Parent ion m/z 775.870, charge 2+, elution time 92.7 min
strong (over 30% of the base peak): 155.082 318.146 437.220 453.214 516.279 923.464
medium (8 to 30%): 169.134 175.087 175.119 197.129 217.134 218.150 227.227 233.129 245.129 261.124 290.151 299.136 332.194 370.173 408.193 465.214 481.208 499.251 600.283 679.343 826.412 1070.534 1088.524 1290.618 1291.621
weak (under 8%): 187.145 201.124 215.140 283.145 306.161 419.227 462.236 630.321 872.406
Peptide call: YPGYFPFYPSNAK
How sure: 0.99
Calculated mass: 1549.7242 Da
Cleavages seen: 10 of 12
From protein: ZAR1-like protein (zar1l, E5LCR6)
Location: 14-26
Protein's organism: Danio rerio
Identified fragments:
  516.279 y5
  923.464 y8
  318.146 b3
  155.082 PG internal
  453.214 a4
  679.343 y6
  1070.534 y9
  233.129 a2
  465.214 PGYF internal
  245.129 FP internal
  1291.621 y11 13C
  290.151 a3
  261.124 b2
  370.173 PSNA internal
  499.251 y5-NH3
  1290.618 y11
  408.193 YFP internal
  826.412 y7
  217.134 FP-CO internal
  299.136 PSN internal
  481.208 b4
  218.150 y2
  332.194 y3
  419.227 y4
  201.124 y2-NH3
  462.236 y8++
  872.406 b7

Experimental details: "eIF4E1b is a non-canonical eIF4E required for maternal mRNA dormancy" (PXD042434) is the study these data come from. The sample was sourced from Danio rerio. Anti-GFP agarose immunoprecipitation from oocyte or embryo lysates, on-bead tryptic digestion; nanoLC (PepMap C18, 120 min gradient) on Orbitrap Exploris 480 or Orbitrap Eclipse with FAIMS, data-dependent acquisition. Protein digestion was performed with trypsin. MS/MS fragmentation: HCD.